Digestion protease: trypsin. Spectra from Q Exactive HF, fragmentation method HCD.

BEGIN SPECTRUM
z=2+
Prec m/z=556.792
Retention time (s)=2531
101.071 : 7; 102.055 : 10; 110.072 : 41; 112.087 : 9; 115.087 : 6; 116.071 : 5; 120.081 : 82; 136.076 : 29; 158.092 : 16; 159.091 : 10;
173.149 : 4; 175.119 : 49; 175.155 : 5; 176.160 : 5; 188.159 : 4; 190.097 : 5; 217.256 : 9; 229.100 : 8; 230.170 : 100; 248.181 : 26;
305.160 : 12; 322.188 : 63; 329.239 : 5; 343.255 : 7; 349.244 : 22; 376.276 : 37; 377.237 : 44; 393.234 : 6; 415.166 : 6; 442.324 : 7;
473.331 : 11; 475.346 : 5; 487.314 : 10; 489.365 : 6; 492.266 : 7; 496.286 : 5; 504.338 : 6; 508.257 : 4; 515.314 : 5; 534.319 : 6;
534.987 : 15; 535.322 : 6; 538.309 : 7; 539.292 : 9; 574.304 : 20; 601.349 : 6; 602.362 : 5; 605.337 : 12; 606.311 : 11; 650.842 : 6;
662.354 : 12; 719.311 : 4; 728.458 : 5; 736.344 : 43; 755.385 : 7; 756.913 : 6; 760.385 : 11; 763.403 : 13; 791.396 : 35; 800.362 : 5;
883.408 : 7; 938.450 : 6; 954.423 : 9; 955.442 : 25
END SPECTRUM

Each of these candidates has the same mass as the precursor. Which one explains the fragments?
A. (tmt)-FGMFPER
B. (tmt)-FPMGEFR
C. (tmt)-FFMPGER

B. Matching the b and y ions to the spectrum gives 4 for A, 8 for B and 4 for C.

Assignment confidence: very high
Interpreted peaks:
m/z 102.055: Imm-E
m/z 112.087: Imm-R-NH3
m/z 120.081: Imm-F
m/z 158.092: y1-NH3
m/z 175.119: y1
m/z 229.100: int(PM)
m/z 230.170: intact tag
m/z 305.160: y2-NH3
m/z 322.188: y2
m/z 349.244: a1
m/z 377.237: b1
m/z 415.166: int(PMGE)
m/z 508.257: y4
m/z 605.337: b3
m/z 662.354: b4
m/z 736.344: y6
m/z 763.403: a5
m/z 791.396: b5